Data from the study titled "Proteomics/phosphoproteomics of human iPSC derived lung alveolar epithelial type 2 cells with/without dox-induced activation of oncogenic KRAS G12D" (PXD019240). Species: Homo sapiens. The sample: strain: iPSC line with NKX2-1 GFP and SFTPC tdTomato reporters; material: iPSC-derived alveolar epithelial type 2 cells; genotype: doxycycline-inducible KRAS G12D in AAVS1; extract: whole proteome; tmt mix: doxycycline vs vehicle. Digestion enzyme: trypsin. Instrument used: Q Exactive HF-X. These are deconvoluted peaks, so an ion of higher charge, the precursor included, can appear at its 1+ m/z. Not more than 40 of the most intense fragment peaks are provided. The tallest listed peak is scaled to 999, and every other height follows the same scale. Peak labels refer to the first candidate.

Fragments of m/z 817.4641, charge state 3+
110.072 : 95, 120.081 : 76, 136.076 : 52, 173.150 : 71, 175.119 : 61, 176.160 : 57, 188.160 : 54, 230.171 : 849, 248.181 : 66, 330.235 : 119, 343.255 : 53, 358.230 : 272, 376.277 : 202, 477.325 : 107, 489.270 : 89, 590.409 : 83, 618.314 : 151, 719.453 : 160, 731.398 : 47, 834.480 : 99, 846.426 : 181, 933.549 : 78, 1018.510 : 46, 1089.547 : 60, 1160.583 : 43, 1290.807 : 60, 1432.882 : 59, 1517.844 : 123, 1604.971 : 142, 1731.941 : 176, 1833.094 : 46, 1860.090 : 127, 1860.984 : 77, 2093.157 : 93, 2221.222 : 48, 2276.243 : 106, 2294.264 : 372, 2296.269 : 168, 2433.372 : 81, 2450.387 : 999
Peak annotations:
mz,ion
376.28,y1 +K[TMT6plex]
477.33,y2 +T
590.41,y3 +L
719.45,y4 +E
834.48,y5 +D
933.55,y6 +V
1290.81,y7 +K[TMT6plex]
1432.88,y9 +AA
1604.97,y11 +TA
1833.09,y13 +LD
2093.16,y15 +ME
358.23,b1 +[TMT6plex]-Q
489.27,b2 +M
618.31,b3 +E
731.40,b4 +L
846.43,b5 +D
1018.51,b7 +TA
1089.55,b8 +A
1160.58,b9 +A
1517.84,b10 +K[TMT6plex]
1731.94,b12 +VD
1860.98,b13 +E
330.24,a1
2450.39,p
230.17,intact tag
Best hit: [TMT6plex]-QMELDTAAAK[TMT6plex]VDELTK[TMT6plex] - 0.99
Cleavages seen: 14 of 15; Residues whose order the peaks leave open: T6-A7